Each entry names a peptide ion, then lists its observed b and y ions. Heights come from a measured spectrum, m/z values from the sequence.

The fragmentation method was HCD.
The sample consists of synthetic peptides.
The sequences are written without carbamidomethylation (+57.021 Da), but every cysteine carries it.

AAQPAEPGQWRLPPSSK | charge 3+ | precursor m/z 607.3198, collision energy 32
143.081 | 170 [b2]
147.113 | 30 [y1]
234.145 | 40 [y2]
271.140 | 120 [b3]
418.230 | 60 [y4]
515.282 | 160 [y5]
578.317 | 20 [y10^2]
626.844 | 759 [y11^2]
628.366 | 30 [y6]
691.365 | 120 [y12^2]
726.883 | 140 [y13^2]
775.410 | 999 [y14^2]
784.468 | 30 [y7]
970.547 | 40 [y8]
1155.627 | 20 [y10]
1252.680 | 200 [y11]

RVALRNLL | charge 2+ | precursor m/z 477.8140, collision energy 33
132.102 | 221 [y1]
245.186 | 143 [y2]
256.177 | 91 [b2]
298.703 | 402 [b5^2]
327.214 | 208 [b3]
355.725 | 597 [b6^2]
412.267 | 324 [b7^2]
440.298 | 428 [b4]
515.330 | 130 [y4]
628.414 | 169 [y5]
699.451 | 960 [y6]
798.520 | 999 [y7]

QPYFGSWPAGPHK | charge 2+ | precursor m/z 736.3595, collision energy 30
147.113 | 190 [y1]
226.119 | 70 [b2]
284.172 | 70 [y2]
381.224 | 180 [y3]
389.182 | 30 [b3]
438.246 | 250 [y4]
509.283 | 100 [y5]
536.250 | 20 [b4]
542.272 | 30 [y10^2]
606.336 | 999 [y6]
623.804 | 30 [y11^2]
663.307 | 240 [b12^2]
672.330 | 80 [y12^2]
792.415 | 310 [y7]
879.447 | 200 [y8]
936.469 | 719 [y9]
1083.537 | 250 [y10]
1246.600 | 320 [y11]

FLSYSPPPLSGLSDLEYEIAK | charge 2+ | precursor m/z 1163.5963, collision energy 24
218.150 | 20 [y2]
261.160 | 30 [b2]
331.234 | 10 [y3]
348.192 | 30 [b3]
598.287 | 70 [b5]
623.340 | 20 [y5]
695.340 | 30 [b6]
767.904 | 10 [y14^2]
792.393 | 10 [b7]
816.430 | 50 [y15^2]
864.956 | 999 [y16^2]
865.467 | 979 [y7]
908.472 | 90 [y17^2]
1002.529 | 10 [b9]
1033.520 | 20 [y19^2]
1067.526 | 20 [y9]
1089.562 | 20 [b10]
1237.631 | 50 [y11]
1324.663 | 20 [y12]
1534.800 | 30 [y14]
1631.853 | 80 [y15]
1728.905 | 200 [y16]
1815.938 | 30 [y17]

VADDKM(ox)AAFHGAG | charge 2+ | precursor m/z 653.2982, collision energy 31
171.113 | 589 [b2]
204.098 | 100 [y3]
286.140 | 330 [b3]
341.157 | 889 [y4]
401.167 | 400 [b4]
453.219 | 350 [y9^2]
488.225 | 470 [y5]
510.732 | 589 [y10^2]
529.262 | 160 [b5]
551.753 | 849 [b10^2]
559.262 | 360 [y6]
568.245 | 679 [y11^2]
580.264 | 999 [b11^2]
603.764 | 869 [y12^2]
615.782 | 629 [b12^2]
630.299 | 500 [y7]
676.297 | 120 [b6]
777.335 | 460 [y8]
818.371 | 240 [b8]
965.440 | 629 [b9]
1020.457 | 190 [y10]
1135.484 | 230 [y11]

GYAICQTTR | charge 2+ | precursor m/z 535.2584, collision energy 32
175.119 | 50 [y1]
221.092 | 500 [b2]
276.167 | 40 [y2]
292.129 | 410 [b3]
333.155 | 90 [y5^2]
377.214 | 110 [y3]
389.697 | 50 [y6^2]
405.213 | 10 [b4]
505.273 | 200 [y4]
665.304 | 999 [y5]
778.388 | 420 [y6]
849.425 | 480 [y7]